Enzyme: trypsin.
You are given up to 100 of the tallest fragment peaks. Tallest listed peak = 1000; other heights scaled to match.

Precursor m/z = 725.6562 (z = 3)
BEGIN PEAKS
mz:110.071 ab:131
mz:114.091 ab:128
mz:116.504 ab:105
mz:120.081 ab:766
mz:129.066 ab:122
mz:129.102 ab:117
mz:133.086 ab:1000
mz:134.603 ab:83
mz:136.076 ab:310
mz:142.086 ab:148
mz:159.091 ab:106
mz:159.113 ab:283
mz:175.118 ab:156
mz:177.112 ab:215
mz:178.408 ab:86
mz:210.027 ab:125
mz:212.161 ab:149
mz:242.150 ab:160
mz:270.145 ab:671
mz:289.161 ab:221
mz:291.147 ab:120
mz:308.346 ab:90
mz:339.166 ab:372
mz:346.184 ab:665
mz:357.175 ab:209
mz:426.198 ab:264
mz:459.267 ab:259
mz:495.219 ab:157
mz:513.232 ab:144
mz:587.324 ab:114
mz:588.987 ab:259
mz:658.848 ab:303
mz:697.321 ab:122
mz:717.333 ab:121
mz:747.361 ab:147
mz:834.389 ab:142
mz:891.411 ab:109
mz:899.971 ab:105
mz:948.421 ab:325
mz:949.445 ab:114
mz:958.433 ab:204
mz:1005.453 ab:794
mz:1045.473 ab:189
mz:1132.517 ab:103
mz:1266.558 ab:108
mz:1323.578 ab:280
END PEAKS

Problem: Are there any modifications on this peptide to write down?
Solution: Yes (formylation on the N-terminus and carbamidomethylation on C17).

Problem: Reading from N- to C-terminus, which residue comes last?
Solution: It is arginine (R).

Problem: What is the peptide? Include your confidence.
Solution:
- [Formyl]-LQSSSASYGGGFGGGSC[Carbamidomethyl]QLGGGR (prob. 0.90)

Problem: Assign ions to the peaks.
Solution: a1 (114.091), imm. F (120.081), imm. Y (136.076), b1 (142.086), y1 (175.118), a2 (242.150), b2 (270.145), y3 (289.161), b3-H2O (339.166), y4 (346.184), b3 (357.175), b4-H2O (426.198), y5 (459.267), b5-H2O (513.232), y6 (587.324), y7 (747.361), y8 (834.389), y9 (891.411), y10 (948.421), y11 (1005.453), y14 (1266.558), y15 (1323.578)

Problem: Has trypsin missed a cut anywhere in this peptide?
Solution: No missed sites.